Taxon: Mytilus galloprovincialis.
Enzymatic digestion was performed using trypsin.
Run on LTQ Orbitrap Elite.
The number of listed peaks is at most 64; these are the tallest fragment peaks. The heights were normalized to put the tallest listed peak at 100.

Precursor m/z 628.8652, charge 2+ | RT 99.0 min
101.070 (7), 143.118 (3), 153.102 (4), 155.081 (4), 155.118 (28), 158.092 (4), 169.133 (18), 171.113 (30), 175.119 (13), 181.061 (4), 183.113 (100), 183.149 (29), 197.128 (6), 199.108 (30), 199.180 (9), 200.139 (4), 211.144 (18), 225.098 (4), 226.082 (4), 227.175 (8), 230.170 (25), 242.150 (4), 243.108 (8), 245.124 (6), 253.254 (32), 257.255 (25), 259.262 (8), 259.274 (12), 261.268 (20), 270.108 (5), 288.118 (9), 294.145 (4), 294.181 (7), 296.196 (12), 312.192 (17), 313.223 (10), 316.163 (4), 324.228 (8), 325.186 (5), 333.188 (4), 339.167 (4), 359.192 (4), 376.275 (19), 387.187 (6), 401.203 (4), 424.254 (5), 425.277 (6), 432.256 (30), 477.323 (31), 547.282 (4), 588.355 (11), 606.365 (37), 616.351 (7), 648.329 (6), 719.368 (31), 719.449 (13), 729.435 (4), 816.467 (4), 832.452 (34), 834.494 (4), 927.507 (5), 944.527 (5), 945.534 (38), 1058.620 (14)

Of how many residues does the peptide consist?
Peptide length = 12 residues.

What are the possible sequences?
1. TPILIATDVASR (99%)

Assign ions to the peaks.
y(1) 175.119, y(3) 333.188, y(4) 432.256, y(5) 547.282, y(6) 648.329, y(7) 719.368, y(8) 832.452, y(9) 945.534, y(10) 1058.620, b(2) 199.108, b(3) 312.192, b(4) 425.277, y(1)-17 158.092, y(2)-17 245.124, y(3)-17 316.163, b(3)-18 294.181, a(2) 171.113, int(ATD-18) 270.108, int(ATD) 288.118, int(PIL) 324.228, int(ATDV) 387.187, int(IATD) 401.203